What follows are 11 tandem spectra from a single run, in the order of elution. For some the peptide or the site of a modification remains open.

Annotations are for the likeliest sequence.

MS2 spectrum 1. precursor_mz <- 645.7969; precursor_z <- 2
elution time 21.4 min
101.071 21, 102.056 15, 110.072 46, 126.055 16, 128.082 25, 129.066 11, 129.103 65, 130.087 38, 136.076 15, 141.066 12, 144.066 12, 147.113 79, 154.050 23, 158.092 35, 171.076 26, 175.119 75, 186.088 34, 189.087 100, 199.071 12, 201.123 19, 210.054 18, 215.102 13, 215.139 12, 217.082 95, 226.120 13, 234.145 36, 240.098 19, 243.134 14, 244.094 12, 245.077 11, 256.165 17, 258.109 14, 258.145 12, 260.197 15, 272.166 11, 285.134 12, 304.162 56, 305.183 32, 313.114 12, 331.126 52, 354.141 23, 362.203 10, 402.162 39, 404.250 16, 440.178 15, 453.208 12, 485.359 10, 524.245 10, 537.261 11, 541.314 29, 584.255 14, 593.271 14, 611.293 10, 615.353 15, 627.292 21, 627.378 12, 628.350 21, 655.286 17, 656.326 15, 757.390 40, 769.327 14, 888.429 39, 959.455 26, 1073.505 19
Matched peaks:
m/z 102.056: E immonium
m/z 110.072: H immonium
m/z 129.103: y1-H2O
m/z 130.087: y1-NH3
m/z 147.113: y1
m/z 158.092: internal NA-CO
m/z 186.088: internal NA
m/z 189.087: a2
m/z 199.071: b2-H2O
m/z 217.082: b2
m/z 234.145: y2
m/z 244.094: internal EN
m/z 258.145: internal VAS
m/z 305.183: y3
m/z 313.114: b3-H2O
m/z 331.126: b3
m/z 354.141: internal TDH
m/z 402.162: b4
m/z 404.250: y4
m/z 453.208: internal TDHV
m/z 537.261: y10^2
m/z 541.314: y5
m/z 593.271: y11-NH3^2
m/z 656.326: y6
m/z 757.390: y7
m/z 888.429: y8
m/z 959.455: y9
m/z 1073.505: y10
Sequence: SENAMTDHVASK via the M+1 peak (99%)
Backbone bonds with an ion: 10 of 11 | Neutral mass: 1289.579 Da (M+1 peak) | Order not shown by the fragments: S1-E2

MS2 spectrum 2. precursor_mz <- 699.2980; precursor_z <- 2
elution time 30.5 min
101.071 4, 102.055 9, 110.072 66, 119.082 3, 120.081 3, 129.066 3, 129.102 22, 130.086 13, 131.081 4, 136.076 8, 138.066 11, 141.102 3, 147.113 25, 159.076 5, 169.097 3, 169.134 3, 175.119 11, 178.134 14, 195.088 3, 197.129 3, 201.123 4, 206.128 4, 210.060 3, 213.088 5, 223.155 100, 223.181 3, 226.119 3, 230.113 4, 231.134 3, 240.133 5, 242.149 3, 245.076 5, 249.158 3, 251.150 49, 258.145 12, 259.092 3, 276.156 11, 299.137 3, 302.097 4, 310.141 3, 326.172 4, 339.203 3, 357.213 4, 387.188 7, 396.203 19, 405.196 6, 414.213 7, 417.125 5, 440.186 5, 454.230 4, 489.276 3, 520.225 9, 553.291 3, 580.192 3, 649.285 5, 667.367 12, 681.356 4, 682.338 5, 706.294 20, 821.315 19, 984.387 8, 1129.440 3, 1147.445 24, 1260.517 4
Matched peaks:
m/z 102.055: E immonium
m/z 110.072: H immonium
m/z 129.102: y1-H2O
m/z 130.086: y1-NH3
m/z 136.076: Y immonium
m/z 147.113: y1
m/z 223.155: a2
m/z 245.076: internal ED
m/z 251.150: b2
m/z 258.145: y2-H2O
m/z 259.092: internal EE
m/z 276.156: y2
m/z 302.097: internal N[+0.9840]GE
m/z 387.188: y3-H2O
m/z 396.203: b3-H2O
m/z 405.196: y3
m/z 414.213: b3
m/z 417.125: internal N[+0.9840]GED
m/z 520.225: y4
m/z 706.294: y6
m/z 821.315: y7
m/z 984.387: y8
m/z 1129.440: y9-H2O
m/z 1147.445: y9
m/z 1260.517: y10
Sequence: HIYYN[+0.9840]GEDEEK (99%)
Backbone bonds with an ion: 9 of 10 | Neutral mass: 1396.581 Da | Order not shown by the fragments: G6-E7

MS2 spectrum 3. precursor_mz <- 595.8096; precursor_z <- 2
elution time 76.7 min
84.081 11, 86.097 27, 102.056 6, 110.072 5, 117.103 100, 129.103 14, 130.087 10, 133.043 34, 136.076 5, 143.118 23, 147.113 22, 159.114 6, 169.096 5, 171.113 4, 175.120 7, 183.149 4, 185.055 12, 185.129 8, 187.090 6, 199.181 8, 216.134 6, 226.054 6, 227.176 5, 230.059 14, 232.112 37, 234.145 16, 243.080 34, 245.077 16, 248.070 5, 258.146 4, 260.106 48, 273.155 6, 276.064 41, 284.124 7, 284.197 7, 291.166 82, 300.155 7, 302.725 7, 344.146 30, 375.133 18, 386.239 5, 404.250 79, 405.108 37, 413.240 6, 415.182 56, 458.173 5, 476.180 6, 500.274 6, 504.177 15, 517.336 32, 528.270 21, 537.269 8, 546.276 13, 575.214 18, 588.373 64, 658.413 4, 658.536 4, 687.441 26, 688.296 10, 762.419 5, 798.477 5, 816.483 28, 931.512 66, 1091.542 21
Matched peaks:
m/z 84.081: K-NH3 immonium
m/z 86.097: L/I immonium
m/z 102.056: E immonium
m/z 129.103: y1-H2O
m/z 130.087: y1-NH3
m/z 133.043: C(cam) immonium
m/z 143.118: internal VA-CO
m/z 147.113: y1
m/z 171.113: internal VA
m/z 185.129: internal AI
m/z 199.181: internal II-CO
m/z 216.134: y2-H2O
m/z 227.176: internal II
m/z 232.112: a2
m/z 234.145: y2
m/z 245.077: internal DE
m/z 248.070: internal C[+57.0215]D-CO
m/z 258.146: internal IGS
m/z 260.106: b2
m/z 273.155: y3-H2O
m/z 276.064: internal C[+57.0215]D
m/z 284.197: internal VAI
m/z 291.166: y3
m/z 300.155: internal EVA
m/z 344.146: internal DEV
m/z 375.133: b3
m/z 386.239: y4-H2O
m/z 404.250: y4
m/z 405.108: internal C[+57.0215]DE
m/z 413.240: internal EVAI
m/z 415.182: internal DEVA
m/z 476.180: a4
m/z 504.177: b4
m/z 517.336: y5
m/z 537.269: y10-H2O^2
m/z 546.276: y10^2
m/z 588.373: y6
m/z 687.441: y7
m/z 798.477: y8-H2O
m/z 816.483: y8
m/z 931.512: y9
m/z 1091.542: y10
Sequence: VC[+57.0215]DEVAIIGSK (99%)
Backbone bonds with an ion: 10 of 10 | Neutral mass: 1189.605 Da | Order not shown by the fragments: none

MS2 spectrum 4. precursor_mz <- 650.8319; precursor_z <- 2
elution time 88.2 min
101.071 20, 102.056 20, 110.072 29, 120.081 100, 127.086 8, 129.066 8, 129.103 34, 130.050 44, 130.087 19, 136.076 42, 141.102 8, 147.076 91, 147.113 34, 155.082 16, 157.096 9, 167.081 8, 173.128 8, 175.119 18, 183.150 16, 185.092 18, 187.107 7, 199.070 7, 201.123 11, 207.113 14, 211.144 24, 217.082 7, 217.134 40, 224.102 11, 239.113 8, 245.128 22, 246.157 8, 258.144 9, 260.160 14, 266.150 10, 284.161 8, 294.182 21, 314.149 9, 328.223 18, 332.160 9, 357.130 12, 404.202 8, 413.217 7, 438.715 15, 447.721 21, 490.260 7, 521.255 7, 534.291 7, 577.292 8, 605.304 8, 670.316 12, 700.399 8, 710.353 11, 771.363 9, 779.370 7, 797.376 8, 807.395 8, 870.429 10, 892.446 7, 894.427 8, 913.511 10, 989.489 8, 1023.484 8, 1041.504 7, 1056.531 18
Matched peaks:
m/z 101.071: Q immonium
m/z 102.056: E immonium
m/z 110.072: H immonium
m/z 120.081: F immonium
m/z 129.066: y1-H2O
m/z 130.050: y1-NH3
m/z 147.076: y1
m/z 157.096: internal PS-CO
m/z 167.081: internal PS-H2O
m/z 173.128: internal VT-CO
m/z 185.092: internal PS
m/z 187.107: internal SV
m/z 199.070: internal ES-H2O
m/z 201.123: internal VT
m/z 217.082: internal ES
m/z 217.134: a2
m/z 239.113: internal TH
m/z 245.128: b2
m/z 260.160: y2
m/z 266.150: internal PSV-H2O
m/z 284.161: internal PSV
m/z 314.149: b3-H2O
m/z 332.160: b3
m/z 413.217: b8^2
m/z 521.255: b10^2
m/z 577.292: y11^2
m/z 670.316: y6
m/z 771.363: y7
m/z 870.429: y8
m/z 1023.484: b10-H2O
m/z 1041.504: b10
m/z 1056.531: y10
Sequence: FPSVVTHGESLQ (99%)
Backbone bonds with an ion: 9 of 11 | Neutral mass: 1299.649 Da | Specificity: one end was not made by the enzyme | Order not shown by the fragments: H7-G8, E9-S10

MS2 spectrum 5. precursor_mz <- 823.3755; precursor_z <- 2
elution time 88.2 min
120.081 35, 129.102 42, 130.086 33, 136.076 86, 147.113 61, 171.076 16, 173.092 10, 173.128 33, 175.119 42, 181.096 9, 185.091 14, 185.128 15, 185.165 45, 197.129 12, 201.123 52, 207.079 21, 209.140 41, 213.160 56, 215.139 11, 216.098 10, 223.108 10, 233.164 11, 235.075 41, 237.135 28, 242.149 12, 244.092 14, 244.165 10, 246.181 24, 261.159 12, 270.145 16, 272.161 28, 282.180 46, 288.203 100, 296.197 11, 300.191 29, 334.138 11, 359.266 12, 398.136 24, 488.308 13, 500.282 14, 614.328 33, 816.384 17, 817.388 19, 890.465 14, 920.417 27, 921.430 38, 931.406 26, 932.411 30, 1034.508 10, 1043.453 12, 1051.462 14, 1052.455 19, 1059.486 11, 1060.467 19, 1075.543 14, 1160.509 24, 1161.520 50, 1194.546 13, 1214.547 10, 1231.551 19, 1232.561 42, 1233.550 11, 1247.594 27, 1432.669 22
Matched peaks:
m/z 129.102: y1-H2O
m/z 130.086: y1-NH3
m/z 136.076: Y immonium
m/z 147.113: y1
m/z 171.076: b2-CH4SO
m/z 207.079: a2
m/z 235.075: b2
m/z 246.181: y2
m/z 334.138: b3-CH4SO
m/z 359.266: y3
m/z 398.136: b3
m/z 488.308: y4
m/z 890.465: y7
m/z 1075.543: y9
m/z 1247.594: y11
Sequence: M[+15.9949]SYGDGQC[+57.0215]ELEIVK via the M+1 peak (90%)
Backbone bonds with an ion: 8 of 13 | Neutral mass: 1644.736 Da (M+1 peak) | Order not shown by the fragments: M1-S2, G4-D5, G6-Q7, C8-L10

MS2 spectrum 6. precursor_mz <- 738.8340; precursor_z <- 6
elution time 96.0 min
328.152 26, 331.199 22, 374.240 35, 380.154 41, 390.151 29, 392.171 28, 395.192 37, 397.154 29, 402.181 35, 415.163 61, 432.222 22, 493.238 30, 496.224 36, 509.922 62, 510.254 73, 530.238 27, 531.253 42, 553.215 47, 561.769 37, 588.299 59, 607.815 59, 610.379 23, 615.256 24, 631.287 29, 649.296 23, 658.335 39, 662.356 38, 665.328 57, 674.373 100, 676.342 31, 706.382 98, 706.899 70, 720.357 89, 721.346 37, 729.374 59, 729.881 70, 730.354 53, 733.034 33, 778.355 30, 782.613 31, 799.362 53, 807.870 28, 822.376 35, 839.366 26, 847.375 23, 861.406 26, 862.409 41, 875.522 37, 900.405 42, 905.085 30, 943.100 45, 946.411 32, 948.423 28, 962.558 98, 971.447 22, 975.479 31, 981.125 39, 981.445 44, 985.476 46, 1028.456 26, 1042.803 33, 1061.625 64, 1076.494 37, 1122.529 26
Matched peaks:
m/z 331.199: y3
m/z 493.238: y9^2
m/z 561.769: y10^2
m/z 662.356: y6
m/z 822.376: y15^2
m/z 943.100: y25^3
m/z 981.445: b27^3
m/z 985.476: y9
m/z 1042.803: y28^3
m/z 1076.494: y29^3
m/z 1122.529: y10
Sequence: TTGYPETSEAYTGELDTTDRTHDLEGTSFEHGEHPAYSPK via the M+1 peak (60%)
Neutral mass: 4426.960 Da (M+1 peak)

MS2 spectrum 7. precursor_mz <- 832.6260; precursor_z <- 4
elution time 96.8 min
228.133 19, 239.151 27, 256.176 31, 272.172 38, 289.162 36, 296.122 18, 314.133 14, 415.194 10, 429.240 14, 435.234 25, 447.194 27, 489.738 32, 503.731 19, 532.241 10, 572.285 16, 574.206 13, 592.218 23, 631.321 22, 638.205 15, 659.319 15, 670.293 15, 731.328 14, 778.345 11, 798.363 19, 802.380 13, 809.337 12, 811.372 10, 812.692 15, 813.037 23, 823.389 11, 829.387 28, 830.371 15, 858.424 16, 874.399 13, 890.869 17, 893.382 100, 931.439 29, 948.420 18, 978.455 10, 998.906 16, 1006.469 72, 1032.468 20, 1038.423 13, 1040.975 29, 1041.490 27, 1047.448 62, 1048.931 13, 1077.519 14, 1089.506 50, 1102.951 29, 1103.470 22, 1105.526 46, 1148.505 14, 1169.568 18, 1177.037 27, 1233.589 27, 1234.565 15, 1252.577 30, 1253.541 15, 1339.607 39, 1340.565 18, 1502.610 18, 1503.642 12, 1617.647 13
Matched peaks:
m/z 228.133: internal VQ
m/z 239.151: b2-NH3
m/z 256.176: b2
m/z 272.172: y2
m/z 296.122: internal PSE-H2O
m/z 314.133: internal PSE
m/z 435.234: y3
m/z 447.194: b7^2
m/z 503.731: b8^2
m/z 572.285: y4
m/z 631.321: b5
m/z 659.319: y5
m/z 670.293: y12^2
m/z 778.345: b6
m/z 809.337: y14^2
m/z 829.387: b7-CH4SO
m/z 890.869: y15^2
m/z 893.382: b7
m/z 931.439: y8
m/z 998.906: y17^2
m/z 1006.469: b8
m/z 1032.468: y9
m/z 1038.423: y18-H2O^2
m/z 1047.448: y18^2
m/z 1089.506: y10
m/z 1102.951: y19-NH3^2
m/z 1105.526: b9
m/z 1233.589: b10
m/z 1234.565: y11-H2O
m/z 1252.577: y11
m/z 1339.607: y12
Sequence: VRPYDM[+15.9949]DIVQPSEYDYSYGTGSQSHYPR via the M+1 peak (98%)
Backbone bonds with an ion: 19 of 27 | Neutral mass: 3326.475 Da (M+1 peak) | Order not shown by the fragments: V1-R2, P3-D5, S12-E13, D15-Y16, G21-Q23, P27-R28

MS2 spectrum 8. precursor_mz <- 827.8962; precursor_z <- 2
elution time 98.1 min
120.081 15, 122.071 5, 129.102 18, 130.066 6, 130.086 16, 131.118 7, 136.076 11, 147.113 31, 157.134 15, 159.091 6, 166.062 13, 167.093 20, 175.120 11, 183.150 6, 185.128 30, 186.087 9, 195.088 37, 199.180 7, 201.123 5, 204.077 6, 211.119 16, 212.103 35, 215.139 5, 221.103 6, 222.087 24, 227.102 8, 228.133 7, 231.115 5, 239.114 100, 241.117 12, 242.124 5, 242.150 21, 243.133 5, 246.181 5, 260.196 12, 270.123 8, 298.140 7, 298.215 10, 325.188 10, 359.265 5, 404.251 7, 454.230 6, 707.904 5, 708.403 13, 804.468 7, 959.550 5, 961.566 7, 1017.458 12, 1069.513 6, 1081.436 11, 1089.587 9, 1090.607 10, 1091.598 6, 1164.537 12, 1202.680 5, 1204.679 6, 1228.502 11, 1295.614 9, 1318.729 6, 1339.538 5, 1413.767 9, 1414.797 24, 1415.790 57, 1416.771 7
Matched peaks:
m/z 120.081: F immonium
m/z 129.102: y1-H2O
m/z 130.086: y1-NH3
m/z 147.113: y1
m/z 157.134: a2
m/z 185.128: b2
m/z 246.181: y2
m/z 298.215: b3
m/z 404.251: y4
m/z 1081.436: y10
m/z 1339.538: y12-NH3
Sequence: ALIQFGENDM[+15.9949]DSAVK via the M+1 peak (99%)
Backbone bonds with an ion: 6 of 14 | Neutral mass: 1653.778 Da (M+1 peak) | Order not shown by the fragments: A1-L2, Q4-F5, G6-D11, S12-A13

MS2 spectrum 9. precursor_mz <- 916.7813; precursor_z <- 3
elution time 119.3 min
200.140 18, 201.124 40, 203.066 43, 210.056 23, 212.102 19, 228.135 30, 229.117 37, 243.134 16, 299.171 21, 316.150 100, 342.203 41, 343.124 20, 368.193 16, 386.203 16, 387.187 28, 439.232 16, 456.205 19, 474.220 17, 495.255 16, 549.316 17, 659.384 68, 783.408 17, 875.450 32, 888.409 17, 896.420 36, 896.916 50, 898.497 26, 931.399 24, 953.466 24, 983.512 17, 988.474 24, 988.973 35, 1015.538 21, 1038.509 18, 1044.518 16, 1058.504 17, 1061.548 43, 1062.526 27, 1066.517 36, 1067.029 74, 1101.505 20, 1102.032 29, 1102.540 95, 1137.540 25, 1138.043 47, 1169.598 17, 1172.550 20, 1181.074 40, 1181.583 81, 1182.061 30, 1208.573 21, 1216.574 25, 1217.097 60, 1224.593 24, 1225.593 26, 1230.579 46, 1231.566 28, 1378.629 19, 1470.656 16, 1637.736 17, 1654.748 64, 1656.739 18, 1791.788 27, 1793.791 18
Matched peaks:
m/z 203.066: b2
m/z 228.135: internal AGV
m/z 299.171: internal AAGV
m/z 316.150: b3
m/z 387.187: b4
m/z 456.205: b5-H2O
m/z 474.220: b5
m/z 659.384: y5
m/z 875.450: y7
m/z 896.420: y14^2
m/z 896.916: y14^2 iso1
m/z 988.474: y16^2
m/z 988.973: y16^2 iso1
m/z 1044.518: y8-NH3
m/z 1061.548: y8
m/z 1066.517: y18^2
m/z 1102.032: y19^2
m/z 1102.540: y19^2 iso1
m/z 1137.540: y20^2
m/z 1138.043: y20^2 iso1
m/z 1172.550: y21-NH3^2
m/z 1181.074: y21^2
m/z 1181.583: y21^2 iso1
m/z 1216.574: y22^2
m/z 1224.593: y9
m/z 1225.593: y9 iso1
m/z 1637.736: y13-NH3
m/z 1654.748: y13
m/z 1791.788: y14
Sequence: SDIASAAGVALHGQNMYWTDNRLEK via the M+1 peak (99%)
Backbone bonds with an ion: 13 of 24 | Neutral mass: 2747.322 Da (M+1 peak) | Order not shown by the fragments: S1-D2, G8-V9, A10-L11, G13-M16, T19-D20, N21-K25

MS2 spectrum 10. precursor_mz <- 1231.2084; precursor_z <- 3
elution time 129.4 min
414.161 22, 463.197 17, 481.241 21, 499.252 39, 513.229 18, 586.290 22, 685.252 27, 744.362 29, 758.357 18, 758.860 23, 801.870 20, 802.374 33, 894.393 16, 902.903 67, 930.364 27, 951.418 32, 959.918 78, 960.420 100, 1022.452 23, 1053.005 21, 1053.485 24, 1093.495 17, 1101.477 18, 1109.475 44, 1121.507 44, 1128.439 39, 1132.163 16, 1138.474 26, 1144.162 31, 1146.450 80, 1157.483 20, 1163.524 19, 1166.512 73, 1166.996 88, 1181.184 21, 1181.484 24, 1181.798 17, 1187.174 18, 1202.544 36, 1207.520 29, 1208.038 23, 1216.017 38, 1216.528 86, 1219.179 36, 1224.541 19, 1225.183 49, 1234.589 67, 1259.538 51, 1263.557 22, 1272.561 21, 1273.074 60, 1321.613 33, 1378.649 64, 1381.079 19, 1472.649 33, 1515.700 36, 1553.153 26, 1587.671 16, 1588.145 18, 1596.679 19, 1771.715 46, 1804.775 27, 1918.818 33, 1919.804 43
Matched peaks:
m/z 414.161: internal SDNP
m/z 481.241: y4-H2O
m/z 499.252: y4
m/z 513.229: internal PSDNV
m/z 586.290: y5
m/z 758.357: b13^2
m/z 758.860: b13^2 iso1
m/z 801.870: b14^2
m/z 802.374: b14^2 iso1
m/z 894.393: b16-NH3^2
m/z 902.903: b16^2
m/z 930.364: y8
m/z 951.418: b17-NH3^2
m/z 959.918: b17^2
m/z 960.420: b17^2 iso1
m/z 1022.452: b8
m/z 1109.475: b20^2
m/z 1121.507: b9
m/z 1128.439: y10-H2O
m/z 1146.450: y10
m/z 1157.483: b21-H2O^2
m/z 1166.512: b21^2
m/z 1207.520: b22-NH3^2
m/z 1216.017: b22^2
m/z 1216.528: b22^2 iso1
m/z 1224.541: precursor-H2O^3
m/z 1234.589: b10
m/z 1259.538: y11
m/z 1263.557: b23-H2O^2
m/z 1272.561: b23^2
m/z 1321.613: b11
m/z 1378.649: b12
m/z 1472.649: y13
m/z 1515.700: b13
m/z 1587.671: y14
m/z 1804.775: b16
m/z 1918.818: b17
Sequence: TYDDEIREVISGHSSDNPSDNVISENDDSHTEL via the M+2 peak (95%)
Backbone bonds with an ion: 17 of 32 | Neutral mass: 3690.603 Da (M+2 peak) | Order not shown by the fragments: T1-E8, S15-D16, P18-S19, S24-E25, N26-D28, H30-L33

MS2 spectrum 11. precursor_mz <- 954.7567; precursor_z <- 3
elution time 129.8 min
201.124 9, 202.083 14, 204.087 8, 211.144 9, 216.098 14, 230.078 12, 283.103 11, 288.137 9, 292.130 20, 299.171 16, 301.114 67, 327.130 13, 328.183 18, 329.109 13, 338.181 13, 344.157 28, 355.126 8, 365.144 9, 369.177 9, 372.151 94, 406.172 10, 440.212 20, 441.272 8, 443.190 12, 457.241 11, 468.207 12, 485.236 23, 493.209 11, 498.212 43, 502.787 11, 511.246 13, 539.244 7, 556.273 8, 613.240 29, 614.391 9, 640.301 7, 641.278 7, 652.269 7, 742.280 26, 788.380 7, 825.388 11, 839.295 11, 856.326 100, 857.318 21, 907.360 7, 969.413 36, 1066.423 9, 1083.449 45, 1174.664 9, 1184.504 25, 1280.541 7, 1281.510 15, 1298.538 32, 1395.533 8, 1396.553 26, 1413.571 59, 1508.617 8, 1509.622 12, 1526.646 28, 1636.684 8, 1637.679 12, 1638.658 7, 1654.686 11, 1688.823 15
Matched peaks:
m/z 202.083: internal SN
m/z 216.098: internal NT
m/z 230.078: internal DN
m/z 283.103: b3-H2O
m/z 288.137: internal TW
m/z 292.130: internal YQ
m/z 299.171: internal NAI
m/z 301.114: b3
m/z 338.181: y2
m/z 344.157: a4
m/z 355.126: b4-NH3
m/z 365.144: internal SNY
m/z 372.151: b4
m/z 406.172: internal NYQ
m/z 457.241: a5
m/z 468.207: b5-NH3
m/z 485.236: b5
m/z 498.212: y3
m/z 539.244: b6-NH3
m/z 556.273: b6
m/z 613.240: y4
m/z 640.301: b7-NH3
m/z 742.280: y5
m/z 825.388: b8-H2O
m/z 839.295: y6-NH3
m/z 856.326: y6
m/z 969.413: y7
m/z 1066.423: y8-NH3
m/z 1083.449: y8
m/z 1184.504: y9
m/z 1280.541: y10-H2O
m/z 1281.510: y10-NH3
m/z 1298.538: y10
m/z 1396.553: y11-NH3
m/z 1413.571: y11
m/z 1509.622: y12-NH3
m/z 1526.646: y12
m/z 1636.684: y13-H2O
m/z 1637.679: y13-NH3
Sequence: ADNAIATWSNYQIDNTNINEDC[+57.0215]YR via the M+1 peak (99%)
Backbone bonds with an ion: 15 of 23 | Neutral mass: 2861.248 Da (M+1 peak) | Order not shown by the fragments: A1-N3, T7-Q12, Y23-R24

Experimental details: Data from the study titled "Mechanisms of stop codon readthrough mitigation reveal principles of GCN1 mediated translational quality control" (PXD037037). Species in the dataset: Caenorhabditis elegans and Homo sapiens. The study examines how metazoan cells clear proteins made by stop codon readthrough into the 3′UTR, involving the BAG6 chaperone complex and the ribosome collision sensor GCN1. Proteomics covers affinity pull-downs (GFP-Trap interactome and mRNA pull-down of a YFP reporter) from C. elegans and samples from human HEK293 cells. Digest: trypsin. The measurements used Q Exactive HF as the mass spectrometer and HCD for fragmentation.